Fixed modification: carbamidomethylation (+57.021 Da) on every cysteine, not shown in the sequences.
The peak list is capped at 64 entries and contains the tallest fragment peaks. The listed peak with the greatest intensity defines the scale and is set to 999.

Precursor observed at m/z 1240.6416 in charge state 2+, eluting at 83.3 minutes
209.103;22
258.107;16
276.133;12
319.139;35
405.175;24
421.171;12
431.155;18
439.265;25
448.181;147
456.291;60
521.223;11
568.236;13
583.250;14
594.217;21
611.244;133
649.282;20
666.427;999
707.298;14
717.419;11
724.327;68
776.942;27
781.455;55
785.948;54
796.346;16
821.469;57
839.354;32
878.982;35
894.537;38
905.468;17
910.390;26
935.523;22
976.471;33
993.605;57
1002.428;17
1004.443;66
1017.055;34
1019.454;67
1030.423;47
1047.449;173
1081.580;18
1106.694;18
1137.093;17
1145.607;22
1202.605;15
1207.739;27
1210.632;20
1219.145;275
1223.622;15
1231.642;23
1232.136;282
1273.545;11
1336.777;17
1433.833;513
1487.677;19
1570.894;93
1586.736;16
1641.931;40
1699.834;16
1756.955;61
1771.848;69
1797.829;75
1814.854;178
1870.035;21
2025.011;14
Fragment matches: internal-AH 209.103, internal-QE 258.107, b2 319.139, internal-QEY 421.171, b3-17 431.155, y4-17 439.265, b3 448.181, y4 456.291, internal-EYID 521.223, a4 583.250, b4-17 594.217, b4 611.244, y6 666.427, b5-17 707.298, y13^2 717.419, b5 724.327, y14-18^2 776.942, y7 781.455, y14^2 785.948, y15^2 821.469, b6 839.354, y16^2 878.982, y8 894.537, b7 910.390, y17^2 935.523, y9 993.605, y18^2 1017.055, a8 1019.454, b8-17 1030.423, b8 1047.449, y19^2 1081.580, y10 1106.694, y20-17^2 1137.093, y20^2 1145.607, y11 1207.739, precursor-18^2 1231.642, precursor-17^2 1232.136, b10 1273.545, y12 1336.777, y13 1433.833, b12 1487.677, y14 1570.894, b13 1586.736, y15 1641.931, b14 1699.834, y16 1756.955, b15-17 1797.829, b15 1814.854, y17 1870.035
Best hit: (carb)-FQEYIDAHPETIVLDPLPAIR
Probability: 0.99
Modifications: carbamylation on the N-terminus | Formula: C114H174N28O34 | Monoisotopic mass: 2479.2747 Da | Mass error: -2.4 ppm | Matched intensity: 86%

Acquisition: Species: Homo sapiens. Proteolysis was carried out with trypsin. Fragmentation used: HCD.